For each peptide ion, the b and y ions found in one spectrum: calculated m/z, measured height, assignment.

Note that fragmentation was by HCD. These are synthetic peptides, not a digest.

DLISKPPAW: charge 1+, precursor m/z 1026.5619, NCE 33
205.097,3 [y1]
229.118,11 [b2]
276.134,3 [y2]
342.202,7 [b3]
373.187,14 [y3]
429.234,5 [b4]
470.240,100 [y4]
598.335,3 [y5]
654.382,5 [b6]
685.367,1 [y6]
822.472,1 [b8]

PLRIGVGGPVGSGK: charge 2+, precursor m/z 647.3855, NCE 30
147.113,30 [y1]
204.134,55 [y2]
211.144,4 [b2]
291.166,37 [y3]
348.188,100 [y4]
367.245,24 [b3]
375.735,7 [b8(2+)]
424.261,14 [b9(2+)]
447.256,5 [y5]
473.795,10 [b10(2+)]
480.329,7 [b4]
502.306,10 [b11(2+)]
537.351,6 [b5]
542.317,18 [y12(2+)]
544.309,16 [y6]
545.822,6 [b12(2+)]
574.333,6 [b13(2+)]
598.859,15 [y13(2+)]
601.330,13 [y7]
636.419,27 [b6]
658.352,26 [y8]
693.441,15 [b7]
750.462,36 [b8]
757.420,4 [y9]
814.442,11 [y10]
847.515,3 [b9]
927.526,17 [y11]
946.583,55 [b10]
1003.605,26 [b11]
1083.627,4 [y12]
1090.637,21 [b12]
1147.658,17 [b13]
1196.711,3 [y13]

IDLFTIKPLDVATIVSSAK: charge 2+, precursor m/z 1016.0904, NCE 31
147.113,6 [y1]
218.150,7 [y2]
229.118,9 [b2]
305.182,7 [y3]
342.202,26 [b3]
392.214,17 [y4]
489.271,7 [b4]
491.282,17 [y5]
590.318,20 [b5]
604.366,6 [y6]
664.893,14 [y13(2+)]
703.403,10 [b6]
705.414,13 [y7]
714.411,3 [b13(2+)]
771.959,5 [y15(2+)]
776.451,7 [y8]
831.497,4 [b7]
845.493,4 [y16(2+)]
875.520,6 [y9]
902.035,17 [y17(2+)]
959.548,3 [y18(2+)]
1103.631,3 [y11]
1156.661,4 [b10]
1200.683,100 [y12]
1328.778,35 [y13]
1441.862,10 [y14]
1542.910,7 [y15]

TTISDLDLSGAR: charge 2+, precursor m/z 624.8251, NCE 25
175.119,4 [y1]
203.103,53 [b2]
246.156,3 [y2]
303.178,10 [y3]
316.187,9 [b3]
390.210,19 [y4]
403.219,10 [b4]
503.294,20 [y5]
518.246,10 [b5]
523.777,32 [y10(2+)]
618.321,46 [y6]
631.330,7 [b6]
731.405,24 [y7]
846.432,32 [y8]
933.464,100 [y9]
1046.548,47 [y10]

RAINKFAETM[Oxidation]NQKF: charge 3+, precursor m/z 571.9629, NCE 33
166.086,26 [y1]
228.146,8 [b2]
292.187,5 [b5(2+)]
294.181,42 [y2]
341.230,43 [b3]
365.722,67 [b6(2+)]
392.687,2 [y6(2+)]
401.240,44 [b7(2+)]
422.240,5 [y3]
455.272,55 [b4]
465.761,21 [b8(2+)]
516.285,20 [b9(2+)]
536.283,12 [y4]
583.367,100 [b5]
589.803,18 [b10(2+)]
630.308,3 [y10(2+)]
646.824,39 [b11(2+)]
683.318,9 [y5]
710.854,25 [b12(2+)]
730.436,11 [b6]
774.901,5 [b13(2+)]
784.366,22 [y6]
801.473,8 [b7]
913.408,17 [y7]
930.516,10 [b8]
984.445,30 [y8]
1031.563,3 [b9]
1131.514,6 [y9]
1178.599,1 [b10]

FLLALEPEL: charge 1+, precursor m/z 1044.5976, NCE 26
261.160,13 [b2]
358.197,94 [y3]
374.244,26 [b3]
445.281,57 [b4]
487.240,24 [y4]
558.365,35 [b5]
600.324,6 [y5]
671.361,5 [y6]
687.408,100 [b6]
784.445,8 [y7]
784.460,8 [b7]
913.503,7 [b8]

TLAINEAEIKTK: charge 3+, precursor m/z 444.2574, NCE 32
147.113,34 [y1]
215.139,75 [b2]
245.173,4 [y4(2+)]
248.160,32 [y2]
286.176,24 [b3]
345.213,5 [y6(2+)]
376.255,38 [y3]
409.735,4 [y7(2+)]
466.756,37 [y8(2+)]
489.340,33 [y4]
523.298,23 [y9(2+)]
558.817,34 [y10(2+)]
618.382,40 [y5]
642.346,9 [b6]
689.419,70 [y6]
818.462,38 [y7]
932.505,100 [y8]
1045.589,4 [y9]

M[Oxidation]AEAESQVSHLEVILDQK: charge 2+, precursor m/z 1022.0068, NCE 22
219.080,5 [b2]
275.171,100 [y2]
348.122,9 [b3]
390.198,20 [y3]
419.159,5 [b4]
503.282,26 [y4]
548.202,12 [b5]
616.366,28 [y5]
635.234,6 [b6]
714.327,10 [b13(2+)]
715.435,14 [y6]
763.293,6 [b7]
770.869,7 [b14(2+)]
827.411,4 [b15(2+)]
844.477,12 [y7]
848.449,22 [y15(2+)]
862.361,21 [b8]
884.925,5 [b16(2+)]
912.971,13 [y16(2+)]
948.954,11 [b17(2+)]
957.562,9 [y8]
1086.452,6 [b10]
1094.620,10 [y9]
1181.652,31 [y10]
1199.536,7 [b11]
1280.721,5 [y11]
1328.579,9 [b12]
1408.779,5 [y12]
1427.647,19 [b13]
1495.812,12 [y13]
1540.731,23 [b14]
1653.815,13 [b15]
1768.842,59 [b16]

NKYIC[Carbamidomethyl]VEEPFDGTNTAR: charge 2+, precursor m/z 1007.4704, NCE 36
175.119,14 [y1]
243.145,34 [b2]
246.156,4 [y2]
347.204,3 [y3]
406.208,43 [b3]
461.247,3 [y4]
519.293,10 [b4]
562.294,2 [y5]
619.316,100 [y6]
679.323,3 [b5]
734.343,5 [y7]
778.392,2 [b6]
881.411,2 [y8]
907.434,1 [b7]
978.464,43 [y9]
1036.477,1 [b8]
1107.506,13 [y10]
1236.549,18 [y11]
1335.618,11 [y12]
1452.646,1 [b12]
1495.648,18 [y13]
1608.732,10 [y14]
1771.796,5 [y15]

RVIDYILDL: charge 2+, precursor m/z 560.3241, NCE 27
132.102,16 [y1]
247.129,49 [y2]
256.177,1 [b2]
324.179,1 [b5(2+)]
360.213,7 [y3]
369.261,2 [b3]
380.721,4 [b6(2+)]
437.263,2 [b7(2+)]
473.297,1 [y4]
484.288,15 [b4]
494.777,1 [b8(2+)]
647.351,55 [b5]
760.435,100 [b6]
873.519,69 [b7]
988.546,39 [b8]